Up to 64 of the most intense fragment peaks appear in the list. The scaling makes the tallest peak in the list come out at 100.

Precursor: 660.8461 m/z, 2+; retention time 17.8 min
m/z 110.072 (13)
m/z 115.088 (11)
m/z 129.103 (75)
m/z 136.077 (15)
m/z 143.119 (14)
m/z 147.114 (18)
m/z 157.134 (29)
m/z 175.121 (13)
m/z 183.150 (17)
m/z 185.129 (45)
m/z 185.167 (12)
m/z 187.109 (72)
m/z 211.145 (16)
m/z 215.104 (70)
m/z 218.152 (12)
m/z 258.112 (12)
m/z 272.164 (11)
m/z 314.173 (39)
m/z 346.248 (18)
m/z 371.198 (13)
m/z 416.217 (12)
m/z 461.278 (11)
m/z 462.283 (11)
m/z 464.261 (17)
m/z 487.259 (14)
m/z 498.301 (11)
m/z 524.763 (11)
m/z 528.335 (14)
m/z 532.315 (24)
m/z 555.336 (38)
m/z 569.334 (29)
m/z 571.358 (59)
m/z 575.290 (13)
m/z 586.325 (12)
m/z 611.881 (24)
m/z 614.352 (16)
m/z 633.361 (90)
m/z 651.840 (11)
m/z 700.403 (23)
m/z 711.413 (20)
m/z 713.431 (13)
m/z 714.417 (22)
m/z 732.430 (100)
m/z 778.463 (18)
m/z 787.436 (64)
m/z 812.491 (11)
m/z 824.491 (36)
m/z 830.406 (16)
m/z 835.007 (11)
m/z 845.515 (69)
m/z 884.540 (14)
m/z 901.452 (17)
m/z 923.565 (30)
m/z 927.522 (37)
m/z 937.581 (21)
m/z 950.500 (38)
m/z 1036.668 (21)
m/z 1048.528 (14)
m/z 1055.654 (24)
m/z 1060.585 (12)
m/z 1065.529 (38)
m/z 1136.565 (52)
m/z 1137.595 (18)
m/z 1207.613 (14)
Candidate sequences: {"LAADYSEPTVVR": "very high, 99%"}
Elemental formula: C58H93N15O20
Theoretical neutral mass: 1319.6721 Da
Bond coverage: 8 of 11
Protein: HEAT repeat protein (DEACI_2826, A0A8S0Y3U3)
Organism: Acididesulfobacillus acetoxydans
Measured neutral mass: 1319.678 Da
Order not shown by the fragments: P8-V11
Ion assignments:
* 175.121 = y1
* 571.358 = y5
* 700.403 = y6
* 787.436 = y7
* 950.500 = y8
* 1065.529 = y9
* 1136.565 = y10
* 1207.613 = y11
* 185.129 = b2
* 371.198 = b4
* 157.134 = a2
* 651.840 = p-H2O++
* 258.112 = internal AAD
* 136.077 = imm(Y)
Another precursor seems to contribute: DVVLKKEDPLLVTADKAK [z=3] - y1 147.114, b2 215.104, y2 218.152, b3 314.173, y3 346.248, y4 461.278, y5 532.315, y6 633.361, y7 732.430, b7 812.491, y8 845.515, b8 927.522, y10 1055.654

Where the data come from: The material is from Acididesulfobacillus acetoxydans. Recorded for this sample: strain: DSM 29876; material: cells; medium: anoxic basal medium with glycerol and yeast extract; time: mid-exponential phase; treatment: sulfate as electron acceptor (20 mM sulfate). The protease here was trypsin. Fragmentation: HCD; instrument: Orbitrap Exploris 480.